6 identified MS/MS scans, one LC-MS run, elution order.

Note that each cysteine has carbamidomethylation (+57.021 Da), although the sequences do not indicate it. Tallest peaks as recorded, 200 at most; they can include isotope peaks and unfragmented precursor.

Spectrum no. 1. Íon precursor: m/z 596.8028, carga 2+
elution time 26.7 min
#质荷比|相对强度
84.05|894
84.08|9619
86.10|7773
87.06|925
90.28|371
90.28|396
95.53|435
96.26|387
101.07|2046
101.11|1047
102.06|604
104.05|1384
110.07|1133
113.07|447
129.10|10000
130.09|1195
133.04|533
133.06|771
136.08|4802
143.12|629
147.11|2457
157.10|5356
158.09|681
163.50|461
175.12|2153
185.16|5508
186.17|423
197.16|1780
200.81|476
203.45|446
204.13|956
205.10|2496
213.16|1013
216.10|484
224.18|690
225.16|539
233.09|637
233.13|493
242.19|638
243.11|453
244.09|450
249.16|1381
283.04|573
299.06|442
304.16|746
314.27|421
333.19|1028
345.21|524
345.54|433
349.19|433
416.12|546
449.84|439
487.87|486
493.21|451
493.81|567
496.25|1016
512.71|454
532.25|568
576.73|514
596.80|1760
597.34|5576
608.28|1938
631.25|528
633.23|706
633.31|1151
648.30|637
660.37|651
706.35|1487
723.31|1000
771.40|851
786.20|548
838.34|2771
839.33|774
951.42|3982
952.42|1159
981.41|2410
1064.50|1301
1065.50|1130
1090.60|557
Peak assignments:
y1 +R 175.12
y5 608.28
y6 +D 723.31
y7 +D 838.34
y8 +I 951.42
y9 +L 1064.50
b2 +KL 242.19
y1-17 158.09
b2-18 224.18
b2-17 225.16
a1 101.11
prec^2 596.80
imm(K-17) 84.08
imm(L/I) 86.10
imm(N) 87.06
imm(M) 104.05
y7 M+1 839.33
y8 M+1 952.42
y9 M+1 1065.50
ID: KLIDDTNMSR
Confidence: 99%
Next best: n/a

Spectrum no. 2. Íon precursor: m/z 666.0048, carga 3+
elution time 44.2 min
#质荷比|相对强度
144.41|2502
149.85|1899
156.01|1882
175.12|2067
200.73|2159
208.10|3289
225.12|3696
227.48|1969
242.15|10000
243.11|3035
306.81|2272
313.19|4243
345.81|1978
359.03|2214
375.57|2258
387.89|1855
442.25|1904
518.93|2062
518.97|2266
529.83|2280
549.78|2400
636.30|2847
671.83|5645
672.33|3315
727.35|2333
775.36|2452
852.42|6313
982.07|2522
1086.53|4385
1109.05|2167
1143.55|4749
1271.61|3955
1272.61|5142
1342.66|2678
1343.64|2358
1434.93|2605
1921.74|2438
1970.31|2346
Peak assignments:
y1 +R 175.12
y7 852.42
y9 +PH 1086.53
y10 +G 1143.55
y12 +GA 1271.61
y12^2 636.30
y13 +A 1342.66
y13^2 671.83
b2 +LQ 242.15
b3 +A 313.19
y14-17^2 727.35
b2-17 225.12
internal NQ 243.11
y13^2 M+1 672.33
y12 M+1 1272.61
ID: LQAVNQAGAGPHSEQVSFR
Confidence: 90%
Next best: n/a

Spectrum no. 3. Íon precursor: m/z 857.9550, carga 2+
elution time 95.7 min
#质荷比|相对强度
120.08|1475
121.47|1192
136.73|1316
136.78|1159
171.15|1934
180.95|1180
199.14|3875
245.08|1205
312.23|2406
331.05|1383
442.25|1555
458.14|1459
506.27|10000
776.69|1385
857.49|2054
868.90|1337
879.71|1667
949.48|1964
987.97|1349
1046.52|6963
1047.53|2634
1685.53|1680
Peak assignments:
y4 506.27
y9 949.48
y10 +P 1046.52
b2 +VV 199.14
b3 +I 312.23
a2 171.15
internal DE 245.08
y10 M+1 1047.53
ID: VVILDEPTAGVDPYAR
Confidence: 90%
Next best: n/a

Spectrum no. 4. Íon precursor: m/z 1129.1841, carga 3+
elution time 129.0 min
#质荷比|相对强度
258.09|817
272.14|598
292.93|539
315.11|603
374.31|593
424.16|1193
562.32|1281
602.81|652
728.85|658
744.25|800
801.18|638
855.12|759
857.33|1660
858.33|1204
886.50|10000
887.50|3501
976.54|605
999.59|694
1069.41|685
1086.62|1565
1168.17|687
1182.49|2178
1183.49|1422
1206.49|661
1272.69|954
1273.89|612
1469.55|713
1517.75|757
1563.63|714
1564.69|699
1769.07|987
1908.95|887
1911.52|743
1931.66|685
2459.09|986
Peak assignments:
y5 562.32
y8 +PQV 886.50
y9 +I 999.59
y10 +S 1086.62
y11 +W 1272.69
b6 744.25
b7 +I 857.33
b9 +PD 1069.41
b10 +I 1182.49
internal PC 258.09
b7 M+1 858.33
y8 M+1 887.50
b10 M+1 1183.49
ID: CMEGEHIPDIPCTTVEDEWSIPQVSQSLK
Confidence: 90%
Next best: n/a

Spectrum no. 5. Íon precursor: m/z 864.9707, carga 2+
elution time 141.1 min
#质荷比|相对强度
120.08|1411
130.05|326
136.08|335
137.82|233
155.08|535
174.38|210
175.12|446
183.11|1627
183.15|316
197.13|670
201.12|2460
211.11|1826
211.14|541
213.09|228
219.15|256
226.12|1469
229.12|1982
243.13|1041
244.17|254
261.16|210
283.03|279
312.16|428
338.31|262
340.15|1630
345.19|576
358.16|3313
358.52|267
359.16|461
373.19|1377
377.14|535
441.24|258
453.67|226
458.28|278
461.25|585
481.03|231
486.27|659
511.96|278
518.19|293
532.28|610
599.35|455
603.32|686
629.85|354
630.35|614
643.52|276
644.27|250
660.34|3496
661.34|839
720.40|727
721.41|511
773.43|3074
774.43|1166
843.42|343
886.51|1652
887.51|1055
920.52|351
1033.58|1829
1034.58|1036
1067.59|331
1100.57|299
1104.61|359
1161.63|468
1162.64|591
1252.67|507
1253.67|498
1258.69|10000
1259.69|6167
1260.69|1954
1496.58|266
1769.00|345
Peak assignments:
y1 +R 175.12
y5 461.25
y6 +A 532.28
y7 +A 603.32
y8 +G 660.34
y9 +L 773.43
y10 +I 886.51
y11 +F 1033.58
y12 +A 1104.61
y13 +G 1161.63
y14 +P 1258.69
y14^2 629.85
b2 +EV 229.12
b3 +E 358.16
b8 843.42
b2-18 211.11
b3-18 340.15
a2 201.12
internal PG 155.08
internal LP-28 183.15
internal LP 211.14
internal PGA 226.12
internal EL 243.13
internal FI 261.16
internal PGAF 373.19
internal PGAFI 486.27
internal PGAFIL 599.35
imm(F) 120.08
b3 M+1 359.16
y8 M+1 661.34
y9 M+1 774.43
y10 M+1 887.51
y11 M+1 1034.58
y13 M+1 1162.64
y14 M+1 1259.69
y14 M+2 1260.69
ID: EVELPGAFILGAAGAASR
Confidence: 99%
Next best: n/a

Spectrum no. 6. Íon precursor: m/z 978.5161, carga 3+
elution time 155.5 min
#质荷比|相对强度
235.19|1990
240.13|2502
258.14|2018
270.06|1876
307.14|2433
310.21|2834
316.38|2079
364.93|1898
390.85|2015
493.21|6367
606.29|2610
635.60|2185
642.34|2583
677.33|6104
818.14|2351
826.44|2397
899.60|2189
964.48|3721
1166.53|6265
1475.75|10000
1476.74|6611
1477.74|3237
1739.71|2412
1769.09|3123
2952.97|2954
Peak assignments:
y2 +CK 307.14
y4 +GE 493.21
y5 +L 606.29
y6 +A 677.33
y9 +SSL 964.48
y11 +SD 1166.53
y14 +PVL 1475.75
b3 +AVS 258.14
b7 642.34
b3-18 240.13
internal PVL 310.21
y14 M+1 1476.74
y14 M+2 1477.74
ID: AVSVADVVLWAALYPVLSDSSLALGECK
Confidence: 90%
Next best: n/a

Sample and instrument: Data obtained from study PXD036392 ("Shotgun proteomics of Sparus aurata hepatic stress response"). Organism of origin: Sparus aurata. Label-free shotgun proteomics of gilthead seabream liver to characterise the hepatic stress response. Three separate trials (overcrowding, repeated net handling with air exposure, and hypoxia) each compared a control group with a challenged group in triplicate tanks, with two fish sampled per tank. The protease used was trypsin. Instrument of acquisition: Q Exactive.